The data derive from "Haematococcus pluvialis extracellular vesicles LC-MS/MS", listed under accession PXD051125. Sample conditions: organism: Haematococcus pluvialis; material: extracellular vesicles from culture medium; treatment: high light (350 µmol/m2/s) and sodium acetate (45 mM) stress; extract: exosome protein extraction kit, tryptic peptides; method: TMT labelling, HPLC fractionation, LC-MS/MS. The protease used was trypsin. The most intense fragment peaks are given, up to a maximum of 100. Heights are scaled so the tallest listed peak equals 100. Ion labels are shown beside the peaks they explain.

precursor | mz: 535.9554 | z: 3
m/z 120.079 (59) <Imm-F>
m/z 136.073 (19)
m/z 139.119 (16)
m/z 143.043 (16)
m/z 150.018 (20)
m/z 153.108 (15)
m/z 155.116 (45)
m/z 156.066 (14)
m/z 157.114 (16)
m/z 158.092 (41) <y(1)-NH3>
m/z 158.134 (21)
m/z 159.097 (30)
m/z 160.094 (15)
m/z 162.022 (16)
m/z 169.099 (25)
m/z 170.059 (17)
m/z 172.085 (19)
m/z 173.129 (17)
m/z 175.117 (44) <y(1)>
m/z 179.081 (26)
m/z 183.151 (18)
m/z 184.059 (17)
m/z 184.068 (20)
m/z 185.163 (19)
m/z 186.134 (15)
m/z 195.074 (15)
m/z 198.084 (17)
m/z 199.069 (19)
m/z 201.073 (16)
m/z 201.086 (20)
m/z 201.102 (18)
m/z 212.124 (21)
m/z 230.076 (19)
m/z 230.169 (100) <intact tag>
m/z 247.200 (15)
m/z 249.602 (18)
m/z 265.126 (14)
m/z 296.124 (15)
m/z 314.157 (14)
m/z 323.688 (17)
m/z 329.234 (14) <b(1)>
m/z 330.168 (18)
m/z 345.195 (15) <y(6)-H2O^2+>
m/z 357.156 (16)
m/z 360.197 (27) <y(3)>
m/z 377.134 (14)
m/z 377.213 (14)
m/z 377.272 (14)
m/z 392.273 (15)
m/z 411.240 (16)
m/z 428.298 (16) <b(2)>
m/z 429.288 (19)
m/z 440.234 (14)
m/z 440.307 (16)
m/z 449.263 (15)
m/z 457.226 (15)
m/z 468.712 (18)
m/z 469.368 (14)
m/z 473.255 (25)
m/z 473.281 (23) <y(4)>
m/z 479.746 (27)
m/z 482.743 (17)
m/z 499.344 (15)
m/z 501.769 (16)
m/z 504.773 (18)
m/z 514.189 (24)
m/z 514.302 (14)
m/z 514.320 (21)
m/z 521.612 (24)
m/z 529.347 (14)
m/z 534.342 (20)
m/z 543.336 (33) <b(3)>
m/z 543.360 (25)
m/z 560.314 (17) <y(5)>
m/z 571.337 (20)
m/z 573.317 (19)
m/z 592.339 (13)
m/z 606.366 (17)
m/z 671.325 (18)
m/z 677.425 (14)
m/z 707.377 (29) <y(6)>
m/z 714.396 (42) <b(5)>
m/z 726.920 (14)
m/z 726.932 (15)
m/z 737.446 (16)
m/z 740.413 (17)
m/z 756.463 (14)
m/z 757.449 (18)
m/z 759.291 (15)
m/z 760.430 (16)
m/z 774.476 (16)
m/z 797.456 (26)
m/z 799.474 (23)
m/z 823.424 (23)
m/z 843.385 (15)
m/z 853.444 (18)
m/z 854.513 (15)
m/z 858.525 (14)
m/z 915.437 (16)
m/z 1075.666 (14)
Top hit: [TMT6plex]-VVDNGANFSLGQR
Confidence: very strong, 99%
Modified residues: a TMT 6/10/11-plex tag on the N-terminus
Monoisotopic mass: 1604.8474 Da
Precursor error: -1.9 ppm
Explained intensity: 23%
Backbone bonds with an ion: 9 of 12
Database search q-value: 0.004
Order not shown by the fragments: N4-G5, A6-N7, G11-Q12